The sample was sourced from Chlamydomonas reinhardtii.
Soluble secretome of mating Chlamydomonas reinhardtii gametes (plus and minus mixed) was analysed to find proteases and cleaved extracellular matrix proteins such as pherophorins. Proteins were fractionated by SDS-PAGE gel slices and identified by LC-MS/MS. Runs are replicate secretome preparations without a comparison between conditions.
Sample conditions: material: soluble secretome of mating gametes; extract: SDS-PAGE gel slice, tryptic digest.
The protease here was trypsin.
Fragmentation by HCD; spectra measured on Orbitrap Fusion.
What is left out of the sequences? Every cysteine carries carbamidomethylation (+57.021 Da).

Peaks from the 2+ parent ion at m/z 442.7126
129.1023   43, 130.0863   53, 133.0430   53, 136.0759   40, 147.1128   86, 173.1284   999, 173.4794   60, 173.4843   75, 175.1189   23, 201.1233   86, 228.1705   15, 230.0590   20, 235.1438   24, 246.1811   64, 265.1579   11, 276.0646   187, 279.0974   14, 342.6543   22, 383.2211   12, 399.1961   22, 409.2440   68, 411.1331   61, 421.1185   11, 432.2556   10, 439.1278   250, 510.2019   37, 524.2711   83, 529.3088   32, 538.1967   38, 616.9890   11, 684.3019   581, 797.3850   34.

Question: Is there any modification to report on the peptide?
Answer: No, none.

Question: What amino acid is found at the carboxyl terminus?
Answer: Lysine (K)

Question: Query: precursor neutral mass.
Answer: 883.411 Da, calculated as (m/z − 1.00728) × 2.

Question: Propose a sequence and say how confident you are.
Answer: SLCDYVK (confident, 99%)

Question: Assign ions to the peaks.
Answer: {"147.11": "y1", "246.18": "y2", "409.24": "y3", "524.27": "y4", "684.30": "y5", "342.65": "y5(2+)", "797.39": "y6", "399.20": "y6(2+)", "201.12": "b2", "129.10": "y1-H2O", "130.09": "y1-NH3", "228.17": "y2-H2O", "173.13": "a2", "276.06": "int CD", "279.10": "int DY", "439.13": "int CDY", "538.20": "int CDYV", "133.04": "Imm-C(cam)", "136.08": "Imm-Y"}

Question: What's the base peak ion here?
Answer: m/z 173.1284 is labelled a2, which refers to the first 2 residues (SL), charge 1+, minus CO.

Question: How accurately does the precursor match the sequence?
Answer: The m/z should be 442.7128 in theory, so the error is -0.3 ppm.

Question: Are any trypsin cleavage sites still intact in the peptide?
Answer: Zero.